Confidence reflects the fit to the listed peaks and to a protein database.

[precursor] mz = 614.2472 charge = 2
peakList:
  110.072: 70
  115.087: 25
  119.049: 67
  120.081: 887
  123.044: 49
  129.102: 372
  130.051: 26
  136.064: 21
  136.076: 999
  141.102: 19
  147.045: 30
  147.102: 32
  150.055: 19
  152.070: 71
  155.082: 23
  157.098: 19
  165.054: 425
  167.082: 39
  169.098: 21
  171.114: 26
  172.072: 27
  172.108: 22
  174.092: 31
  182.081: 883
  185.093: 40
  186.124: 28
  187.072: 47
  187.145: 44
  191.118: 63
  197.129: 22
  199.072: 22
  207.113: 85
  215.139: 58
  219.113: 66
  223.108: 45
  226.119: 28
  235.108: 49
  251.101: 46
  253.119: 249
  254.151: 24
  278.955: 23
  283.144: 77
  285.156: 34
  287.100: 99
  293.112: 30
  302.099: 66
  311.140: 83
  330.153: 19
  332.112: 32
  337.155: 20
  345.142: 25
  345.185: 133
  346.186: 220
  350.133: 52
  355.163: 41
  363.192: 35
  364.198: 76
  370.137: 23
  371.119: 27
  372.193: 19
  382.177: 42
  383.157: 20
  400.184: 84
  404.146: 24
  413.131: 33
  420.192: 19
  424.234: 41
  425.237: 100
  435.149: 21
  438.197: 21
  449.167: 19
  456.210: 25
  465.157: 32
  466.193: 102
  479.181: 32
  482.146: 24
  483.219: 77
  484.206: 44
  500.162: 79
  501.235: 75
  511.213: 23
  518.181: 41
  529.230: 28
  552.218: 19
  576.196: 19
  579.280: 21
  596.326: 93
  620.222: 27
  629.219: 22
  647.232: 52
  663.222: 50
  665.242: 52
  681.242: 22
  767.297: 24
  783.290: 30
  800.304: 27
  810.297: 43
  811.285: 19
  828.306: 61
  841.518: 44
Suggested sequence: FSEDGEYFAY [very high]
Molecular formula: C58H70N10O20
Monoisotopic mass: 1226.4768 Da
Mass error: +2.5 ppm
Matched intensity: 51%
Protein's organism: Homo sapiens
Peaks accounted for: immonium F 120.08; immonium Y 136.08; y1 182.08; internal GE 187.07; internal FA-CO 191.12; a2 207.11; internal FA 219.11; b2 235.11; y2 253.12; internal YF-CO 283.14; internal EY 293.11; internal EDG 302.10; internal YF 311.14; internal SED 332.11; internal GEY 350.13; y3-H2O 382.18; y3 400.18; b4 479.18; b6-H2O 647.23; b6 665.24; b7-H2O 810.30; b7 828.31

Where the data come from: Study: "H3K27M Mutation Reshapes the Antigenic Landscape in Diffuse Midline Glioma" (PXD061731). Taxonomy: Homo sapiens. Conditions of this sample: strain: BT245; material: cells; genotype: H3K27M knockout (mutant H3F3A allele disrupted); health: diffuse midline glioma, H3K27-altered; treatment: untreated; medium: tumour stem medium; extract: HLA class I immunoprecipitation (W6/32). Keep in mind that nobody digested this sample with a protease before measuring it. Instrument and fragmentation method: Orbitrap Exploris 480, HCD.